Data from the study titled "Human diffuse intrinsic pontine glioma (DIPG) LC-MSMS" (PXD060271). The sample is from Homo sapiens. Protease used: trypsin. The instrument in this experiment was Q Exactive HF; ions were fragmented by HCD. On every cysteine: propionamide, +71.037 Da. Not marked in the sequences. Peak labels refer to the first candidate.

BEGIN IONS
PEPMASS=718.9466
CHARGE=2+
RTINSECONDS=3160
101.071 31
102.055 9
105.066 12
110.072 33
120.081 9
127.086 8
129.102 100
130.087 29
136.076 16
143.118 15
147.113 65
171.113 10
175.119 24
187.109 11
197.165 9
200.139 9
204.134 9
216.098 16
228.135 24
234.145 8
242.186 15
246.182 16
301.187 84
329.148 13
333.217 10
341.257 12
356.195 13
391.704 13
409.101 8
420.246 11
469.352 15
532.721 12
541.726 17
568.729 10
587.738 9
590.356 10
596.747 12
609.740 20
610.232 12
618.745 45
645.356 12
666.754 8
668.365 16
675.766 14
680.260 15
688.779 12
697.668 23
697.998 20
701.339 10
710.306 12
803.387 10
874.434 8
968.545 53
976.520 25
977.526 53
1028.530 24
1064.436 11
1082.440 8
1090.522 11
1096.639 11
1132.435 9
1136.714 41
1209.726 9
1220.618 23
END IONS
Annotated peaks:
y1	147.11
y2	204.13
y3	301.19
y9	968.55
y10	1096.64
y11	1209.73
b3	341.26
b4	469.35
b10	1136.71
y1-H2O	129.10
y1-NH3	130.09
y2-NH3	187.11
internal PIQLTD	668.37
immonium Q	101.07
Suggested sequence: KVLKPIQLTDPGK - 0.99
Modified residues: none; Chemical formula: C66H117N17O18; Matched intensity: 39%; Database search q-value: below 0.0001; Protein's organism: Homo sapiens